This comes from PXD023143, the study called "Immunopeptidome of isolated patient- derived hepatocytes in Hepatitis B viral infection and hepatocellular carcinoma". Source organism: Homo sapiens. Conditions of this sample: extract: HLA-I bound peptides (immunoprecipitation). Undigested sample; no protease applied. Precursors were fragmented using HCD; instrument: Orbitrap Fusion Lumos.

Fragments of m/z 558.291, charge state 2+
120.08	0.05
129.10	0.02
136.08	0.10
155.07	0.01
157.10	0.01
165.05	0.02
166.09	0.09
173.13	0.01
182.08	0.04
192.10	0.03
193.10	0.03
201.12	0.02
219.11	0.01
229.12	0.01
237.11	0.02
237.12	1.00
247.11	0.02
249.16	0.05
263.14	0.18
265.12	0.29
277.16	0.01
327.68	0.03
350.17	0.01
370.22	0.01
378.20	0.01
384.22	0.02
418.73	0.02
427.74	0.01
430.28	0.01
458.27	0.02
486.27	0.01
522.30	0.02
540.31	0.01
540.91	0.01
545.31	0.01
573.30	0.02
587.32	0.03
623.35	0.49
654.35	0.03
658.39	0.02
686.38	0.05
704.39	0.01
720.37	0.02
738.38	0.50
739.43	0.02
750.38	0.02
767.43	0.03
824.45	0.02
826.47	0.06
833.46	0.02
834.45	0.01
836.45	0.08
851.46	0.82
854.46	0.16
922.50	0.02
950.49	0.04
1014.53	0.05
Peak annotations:
* 166.09 = y1 +F
* 522.30 = y4 +RTV
* 623.35 = y5 +T
* 738.38 = y6 +D
* 851.46 = y7 +I
* 1014.53 = y8 +Y
* 265.12 = b2 +TY
* 378.20 = b3 +I
* 750.38 = b6 +DTR
* 950.49 = b8 +TV
* 720.37 = y6-H2O
* 833.46 = y7-H2O
* 247.11 = b2-H2O
* 237.12 = a2
* 922.50 = a8
* 173.13 = internal TV-CO
* 201.12 = internal TV
* 229.12 = internal ID
* 249.16 = internal YI-CO
* 277.16 = internal YI
* 458.27 = internal TRTV
* 486.27 = internal IDTR
* 120.08 = immonium F
* 136.08 = immonium Y
Candidate: TYIDTRTVF, probability 99%
PTMs: none
Elemental formula: C51H78N12O16
Theoretical neutral mass: 1114.5659 Da
Bonds covered: 7 of 8
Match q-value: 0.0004
From protein: Calpain-6 (CAPN6, Q9Y6Q1)
Protein's organism: Homo sapiens
Measured neutral mass: 1114.567 Da
Stretches of unproven order: T7-V8